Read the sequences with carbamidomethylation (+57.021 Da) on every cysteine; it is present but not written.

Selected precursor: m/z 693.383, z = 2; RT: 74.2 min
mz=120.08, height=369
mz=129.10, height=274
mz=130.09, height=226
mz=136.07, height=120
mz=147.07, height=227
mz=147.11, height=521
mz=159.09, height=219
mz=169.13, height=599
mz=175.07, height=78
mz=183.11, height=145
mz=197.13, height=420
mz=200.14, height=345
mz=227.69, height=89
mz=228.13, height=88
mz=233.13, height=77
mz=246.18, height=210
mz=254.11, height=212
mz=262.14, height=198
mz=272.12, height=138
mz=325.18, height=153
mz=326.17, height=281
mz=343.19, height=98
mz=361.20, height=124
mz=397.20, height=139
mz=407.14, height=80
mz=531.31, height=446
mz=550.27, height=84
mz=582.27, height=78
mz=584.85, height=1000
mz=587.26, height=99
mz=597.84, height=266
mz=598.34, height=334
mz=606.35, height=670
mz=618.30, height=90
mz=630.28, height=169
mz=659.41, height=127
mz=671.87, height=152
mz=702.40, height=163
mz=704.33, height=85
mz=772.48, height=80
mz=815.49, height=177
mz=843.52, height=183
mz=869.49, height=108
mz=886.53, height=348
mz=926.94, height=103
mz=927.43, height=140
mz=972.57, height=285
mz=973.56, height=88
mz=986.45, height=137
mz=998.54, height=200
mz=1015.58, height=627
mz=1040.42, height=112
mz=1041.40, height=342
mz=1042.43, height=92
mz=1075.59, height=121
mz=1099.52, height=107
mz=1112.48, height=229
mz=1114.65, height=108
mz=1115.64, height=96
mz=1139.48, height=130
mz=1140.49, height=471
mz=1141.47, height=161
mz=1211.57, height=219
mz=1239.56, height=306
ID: SSPVEALK(carb)GLVDK
Estimated confidence: 90%
Other possibilities: n/a
Intensity explained: 42%
Residues whose order the peaks leave open: G9-L10
Assigned peaks:
ion	m/z
y11^2+	606.35
y9	1015.58
y1	147.11
y5	531.31
y8	886.53
y11-NH3^2+ M+1	598.34
internal PVE	326.17
y1-H2O	129.10
y11-NH3^2+	597.84
a2	147.07
y1-NH3	130.09
b3-H2O	254.11
y9-NH3	998.54
y2	262.14
y7	815.49
y6	702.40
internal PVEA	397.20
b3	272.12
y3	361.20
y8-NH3	869.49
y10	1114.65
y3-H2O	343.19
b2	175.07

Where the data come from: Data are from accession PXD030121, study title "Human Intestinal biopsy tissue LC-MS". organism=Homo sapiens. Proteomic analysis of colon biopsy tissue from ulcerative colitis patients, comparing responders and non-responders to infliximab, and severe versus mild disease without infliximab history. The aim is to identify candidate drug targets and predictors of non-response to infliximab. Experimental condition: material: colon biopsy tissue; clinical group: severe ulcerative colitis; treatment: none (no infliximab history). Protein digestion was performed with trypsin. Spectra were acquired by HCD fragmentation; the instrument was Orbitrap Exploris 480.